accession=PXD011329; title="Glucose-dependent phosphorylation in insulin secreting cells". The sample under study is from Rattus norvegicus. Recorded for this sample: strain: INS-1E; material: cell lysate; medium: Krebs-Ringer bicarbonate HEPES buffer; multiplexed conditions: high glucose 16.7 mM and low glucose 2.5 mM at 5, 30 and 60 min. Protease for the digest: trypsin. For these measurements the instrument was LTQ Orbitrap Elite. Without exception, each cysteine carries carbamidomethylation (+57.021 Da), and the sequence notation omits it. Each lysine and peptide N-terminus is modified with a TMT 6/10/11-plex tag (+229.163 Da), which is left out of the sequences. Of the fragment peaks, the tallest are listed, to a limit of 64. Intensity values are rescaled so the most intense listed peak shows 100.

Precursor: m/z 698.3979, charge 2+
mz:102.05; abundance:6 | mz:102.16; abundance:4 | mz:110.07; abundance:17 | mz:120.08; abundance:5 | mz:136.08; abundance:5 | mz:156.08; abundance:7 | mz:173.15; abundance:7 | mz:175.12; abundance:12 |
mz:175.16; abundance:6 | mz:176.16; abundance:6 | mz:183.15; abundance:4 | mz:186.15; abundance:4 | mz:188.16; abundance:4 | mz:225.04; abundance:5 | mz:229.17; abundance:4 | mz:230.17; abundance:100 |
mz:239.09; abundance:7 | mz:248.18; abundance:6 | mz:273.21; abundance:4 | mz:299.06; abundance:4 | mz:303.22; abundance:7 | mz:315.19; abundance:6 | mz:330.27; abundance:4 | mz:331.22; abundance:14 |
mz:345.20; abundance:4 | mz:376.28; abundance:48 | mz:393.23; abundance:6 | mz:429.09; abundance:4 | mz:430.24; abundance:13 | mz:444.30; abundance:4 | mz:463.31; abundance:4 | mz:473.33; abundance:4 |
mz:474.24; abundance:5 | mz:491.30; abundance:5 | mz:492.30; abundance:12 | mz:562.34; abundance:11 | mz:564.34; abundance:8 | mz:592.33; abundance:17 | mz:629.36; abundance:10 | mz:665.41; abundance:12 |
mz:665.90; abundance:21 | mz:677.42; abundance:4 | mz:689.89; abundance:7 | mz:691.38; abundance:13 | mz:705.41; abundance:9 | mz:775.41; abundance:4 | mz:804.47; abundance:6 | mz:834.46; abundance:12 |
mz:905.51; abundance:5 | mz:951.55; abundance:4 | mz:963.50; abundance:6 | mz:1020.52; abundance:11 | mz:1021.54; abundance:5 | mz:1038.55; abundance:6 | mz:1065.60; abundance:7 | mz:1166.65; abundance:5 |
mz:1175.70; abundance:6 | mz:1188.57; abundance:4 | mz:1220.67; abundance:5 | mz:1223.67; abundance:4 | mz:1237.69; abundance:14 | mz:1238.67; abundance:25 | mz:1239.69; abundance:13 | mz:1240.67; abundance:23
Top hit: TNFIEADK (high, 99%)
Calculated monoisotopic mass: 1394.7811 Da
Precursor mass error: +0.1 ppm
Explained intensity: 44%
Backbone bonds with an ion: 6 of 7
Annotated peaks:
mz,ion
102.05,E immonium
120.08,F immonium
230.17,whole tag
303.22,a(1)
331.22,b(1)
376.28,y(1)
491.30,y(2)
562.34,y(3)
564.34,a(3)
592.33,b(3)
677.42,a(4)
689.89,parent-NH3²⁺
691.38,y(4)
705.41,b(4)
804.47,y(5)
834.46,b(5)
1020.52,b(7)